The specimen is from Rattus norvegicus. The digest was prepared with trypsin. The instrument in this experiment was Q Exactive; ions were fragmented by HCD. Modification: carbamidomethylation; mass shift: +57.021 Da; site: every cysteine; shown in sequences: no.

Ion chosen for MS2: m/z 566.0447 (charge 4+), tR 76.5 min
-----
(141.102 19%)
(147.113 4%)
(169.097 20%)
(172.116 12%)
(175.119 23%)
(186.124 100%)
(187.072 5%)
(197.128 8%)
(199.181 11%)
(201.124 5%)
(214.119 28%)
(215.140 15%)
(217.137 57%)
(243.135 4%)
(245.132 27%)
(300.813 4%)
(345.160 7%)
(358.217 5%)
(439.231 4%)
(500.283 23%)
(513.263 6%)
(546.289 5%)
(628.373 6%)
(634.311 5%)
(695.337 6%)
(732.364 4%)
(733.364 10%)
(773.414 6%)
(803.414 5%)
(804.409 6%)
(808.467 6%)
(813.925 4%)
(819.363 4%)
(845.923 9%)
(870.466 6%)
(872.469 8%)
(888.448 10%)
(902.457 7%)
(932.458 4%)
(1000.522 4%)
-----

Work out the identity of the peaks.
175.119 → y1 +R
500.283 → y4 +PLD
628.373 → y5 +K
872.469 → y7 +PM(ox)
1000.522 → y8 +Q
845.923 → y14 2+
902.457 → y15 2+ +L
214.119 → b2 +NV
345.160 → b3 +M
808.467 → y7-CH4SO
813.925 → y14-CH4SO 2+
870.466 → y15-CH4SO 2+
186.124 → a2
197.128 → int TI-H2O
201.124 → int LS
215.140 → int TI
217.137 → int ML-CO
245.132 → int ML
358.217 → int MLL
439.231 → int STIH

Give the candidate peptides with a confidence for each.
NVMLLSTIHHDQPM(ox)KPLDR - very high

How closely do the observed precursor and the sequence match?
The expected m/z is 566.0437, making the error +1.8 ppm.

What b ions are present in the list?
b2 and b3.